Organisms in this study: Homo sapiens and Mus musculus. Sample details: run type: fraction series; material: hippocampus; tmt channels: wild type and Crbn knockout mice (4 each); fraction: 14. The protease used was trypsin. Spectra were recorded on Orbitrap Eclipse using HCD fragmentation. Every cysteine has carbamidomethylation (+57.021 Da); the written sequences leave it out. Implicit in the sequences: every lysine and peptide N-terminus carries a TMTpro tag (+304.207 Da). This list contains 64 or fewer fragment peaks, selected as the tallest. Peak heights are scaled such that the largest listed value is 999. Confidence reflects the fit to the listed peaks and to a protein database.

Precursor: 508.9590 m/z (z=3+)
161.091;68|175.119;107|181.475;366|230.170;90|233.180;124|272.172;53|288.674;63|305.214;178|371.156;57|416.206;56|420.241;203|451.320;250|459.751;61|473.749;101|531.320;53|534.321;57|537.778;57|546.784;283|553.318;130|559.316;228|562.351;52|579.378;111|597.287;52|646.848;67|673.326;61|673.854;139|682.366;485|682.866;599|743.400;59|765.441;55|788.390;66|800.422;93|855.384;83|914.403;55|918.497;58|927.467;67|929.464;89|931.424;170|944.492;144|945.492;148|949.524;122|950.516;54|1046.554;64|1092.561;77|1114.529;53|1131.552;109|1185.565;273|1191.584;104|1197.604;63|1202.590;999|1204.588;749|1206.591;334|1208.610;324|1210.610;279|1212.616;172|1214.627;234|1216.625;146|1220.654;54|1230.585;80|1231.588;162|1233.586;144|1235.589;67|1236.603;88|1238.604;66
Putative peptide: DRPSGEQK
Confidence in the match: confident
Molecular formula: C52[13C]14H111N15[15N]4O21
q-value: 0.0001
Protein's organism: Mus musculus
Order taken from the database: P3-S4, G5-E6
Interpreted peaks:
* 451.320 = y1
* 559.316 = b2-NH3
* 420.241 = b1
* 305.214 = whole tag
* 553.318 = y7++
* 949.524 = y6
* 579.378 = y2
* 473.749 = b6++
* 800.422 = b5-NH3
* 929.464 = b6-NH3
* 288.674 = b2++
* 743.400 = b4-NH3
* 537.778 = b7++
* 765.441 = y4
* 562.351 = y2-NH3